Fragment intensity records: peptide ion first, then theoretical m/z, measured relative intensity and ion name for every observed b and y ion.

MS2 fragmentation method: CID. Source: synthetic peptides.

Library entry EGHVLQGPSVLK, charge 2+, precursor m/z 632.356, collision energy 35
187.071; 2 b2
260.197; 94 y2
324.130; 293 b3
359.265; 19 y3
361.185; 2 b7^2
364.719; 2 y7^2
423.199; 239 b4
446.297; 7 y4
453.227; 6 b9^2
470.795; 22 y9^2
536.283; 266 b5
539.324; 946 y10^2
543.350; 112 y5
559.304; 19 b11^2
567.835; 147 y11^2
600.372; 766 y6
664.341; 263 b6
721.363; 59 b7
728.430; 416 y7
818.416; 35 b8
841.514; 1000 y8
905.448; 9 b9
940.583; 340 y9
1004.516; 99 b10
1077.641; 6 y10
1117.600; 159 b11
1134.663; 43 y11

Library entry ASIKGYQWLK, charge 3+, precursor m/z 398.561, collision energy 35
147.113; 84 y1
159.076; 147 b2
200.631; 10 b4^2
229.142; 77 b5^2
260.197; 113 y2
272.160; 13 b3
287.671; 35 y4^2
369.203; 28 y5^2
374.703; 133 b7^2
446.276; 198 y3
457.277; 19 b5
461.761; 114 y7^2
467.743; 27 b8^2
518.303; 1000 y8^2
524.285; 25 b9^2
561.819; 530 y9^2
574.335; 42 y4
620.340; 25 b6
737.398; 2 y5
748.399; 13 b7
794.420; 36 y6
922.515; 1 y7
934.478; 5 b8

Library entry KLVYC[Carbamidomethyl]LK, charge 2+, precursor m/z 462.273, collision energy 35
147.113; 24 y1
242.186; 68 b2
260.197; 19 y2
292.149; 1 y4^2
332.678; 3 b5^2
341.255; 54 b3
389.220; 2 b6^2
398.225; 3 y6^2
420.228; 51 y3
504.318; 18 b4
583.291; 271 y4
664.349; 25 b5
682.359; 871 y5
777.433; 100 b6
795.443; 1000 y6

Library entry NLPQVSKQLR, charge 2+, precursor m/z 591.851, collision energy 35
175.119; 3 y1
228.134; 13 b2
288.203; 4 y2
316.198; 1 y5^2
325.187; 17 b3
384.224; 1 b7^2
416.262; 16 y3
429.761; 7 y7^2
448.253; 4 b8^2
453.246; 3 b4
478.288; 1000 y8^2
504.795; 3 b9^2
534.830; 44 y9^2
544.357; 12 y4
552.314; 14 b5
631.389; 54 y5
639.346; 4 b6
730.457; 50 y6
767.441; 2 b7
858.516; 14 y7
895.500; 3 b8
955.568; 192 y8
1008.584; 8 b9

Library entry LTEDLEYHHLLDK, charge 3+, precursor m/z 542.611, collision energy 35
188.116; 3 y3^2
215.139; 72 b2
262.140; 3 y2
313.187; 3 y5^2
344.182; 3 b3
375.224; 5 y3
381.716; 4 y6^2
459.209; 12 b4
463.248; 66 y7^2
488.308; 7 y4
501.232; 4 b8^2
527.769; 29 y8^2
569.762; 4 b9^2
572.293; 3 b5
584.311; 93 y9^2
625.367; 14 y5
626.304; 7 b10^2
641.825; 136 y10^2
701.335; 6 b6
706.346; 1000 y11^2
740.359; 63 b12^2
756.870; 450 y12^2
762.426; 266 y6
864.399; 1 b7
925.489; 6 y7
1001.457; 1 b8
1054.532; 1 y8
1138.516; 1 b9
1167.616; 1 y9
1251.600; 1 b10

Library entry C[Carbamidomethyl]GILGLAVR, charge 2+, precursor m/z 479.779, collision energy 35
175.119; 40 y1
218.059; 111 b2
258.169; 7 y5^2
274.187; 78 y2
331.143; 958 b3
345.224; 192 y3
371.253; 24 y7^2
444.228; 293 b4
458.309; 176 y4
501.249; 52 b5
515.330; 919 y5
614.333; 90 b6
628.414; 1000 y6
685.370; 50 b7
741.498; 115 y7
784.439; 39 b8
798.520; 16 y8

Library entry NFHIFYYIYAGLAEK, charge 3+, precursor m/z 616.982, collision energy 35
174.100; 3 y3^2
200.092; 10 b3^2
259.153; 22 y5^2
262.119; 31 b2
276.155; 48 y2
330.169; 29 b5^2
347.193; 97 y3
376.203; 207 y7^2
399.178; 38 b3
411.700; 23 b6^2
432.745; 157 y8^2
460.277; 107 y4
493.232; 291 b7^2
512.262; 35 b4
514.277; 128 y9^2
517.298; 734 y5
549.774; 535 b8^2
588.335; 734 y6
595.808; 210 y10^2
631.306; 458 b9^2
659.330; 53 b5
669.342; 42 y11^2
695.335; 211 b11^2
751.398; 1000 y7
787.396; 267 b13^2
794.414; 550 y13^2
822.393; 101 b6
851.917; 338 b14^2
864.483; 167 y8
867.948; 44 y14^2
985.457; 395 b7
1027.546; 8 y9
1098.541; 213 b8
1261.604; 3 b9
1332.641; 1 b10

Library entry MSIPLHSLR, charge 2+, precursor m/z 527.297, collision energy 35
175.119; 25 y1
219.080; 52 b2
256.651; 16 y4^2
288.203; 55 y2
313.193; 17 y5^2
332.164; 48 b3
340.183; 5 b6^2
361.719; 471 y6^2
375.235; 89 y3
418.261; 205 y7^2
429.217; 19 b4
440.241; 25 b8^2
461.777; 61 y8^2
512.294; 148 y4
542.301; 11 b5
625.378; 42 y5
679.360; 97 b6
722.431; 1000 y6
766.392; 13 b7
835.515; 41 y7
879.476; 20 b8
922.547; 44 y8

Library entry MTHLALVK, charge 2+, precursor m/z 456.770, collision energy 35
147.113; 33 y1
233.095; 64 b2
242.123; 1 b4^2
246.181; 28 y2
277.641; 2 b5^2
334.183; 10 b6^2
340.726; 1000 y6^2
359.265; 28 y3
370.154; 85 b3
383.718; 3 b7^2
391.250; 207 y7^2
430.302; 182 y4
483.238; 40 b4
543.386; 197 y5
554.276; 30 b5
667.360; 67 b6
680.445; 309 y6
766.428; 127 b7
781.493; 125 y7

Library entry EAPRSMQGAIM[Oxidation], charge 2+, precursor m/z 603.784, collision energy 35
201.087; 11 b2
271.140; 2 b5^2
279.137; 405 y2
298.140; 3 b3
336.660; 1 b6^2
350.174; 38 y3
407.196; 235 y4
429.200; 12 b8^2
454.241; 74 b4
455.218; 11 y8^2
464.719; 105 b9^2
503.744; 1000 y9^2
521.261; 229 b10^2
535.254; 123 y5
539.263; 47 y10^2
541.273; 22 b5
666.295; 21 y6
672.313; 97 b6
753.327; 82 y7
800.372; 253 b7
857.393; 50 b8
909.428; 16 y8
928.431; 390 b9
1006.481; 96 y9
1041.515; 633 b10
1077.518; 4 y10

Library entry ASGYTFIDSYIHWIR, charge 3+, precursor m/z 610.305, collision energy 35
175.119; 2 y1
216.098; 5 b3
288.203; 6 y2
306.174; 12 y4^2
362.716; 8 y5^2
379.161; 40 b4
444.248; 49 y6^2
474.282; 19 y3
480.209; 34 b5
487.764; 89 y7^2
545.277; 88 y8^2
601.819; 150 y9^2
611.341; 4 y4
627.277; 16 b6
675.354; 330 y10^2
678.317; 6 b12^2
724.425; 18 y5
725.878; 721 y11^2
740.361; 11 b7
771.357; 2 b13^2
807.409; 150 y12^2
827.899; 72 b14^2
835.920; 1000 y13^2
855.388; 10 b8
879.436; 138 y14^2
887.489; 5 y6
942.420; 14 b9
974.521; 24 y7
1089.548; 6 y8
1105.484; 6 b10
1202.632; 2 y9
1218.568; 1 b11
1349.700; 1 y10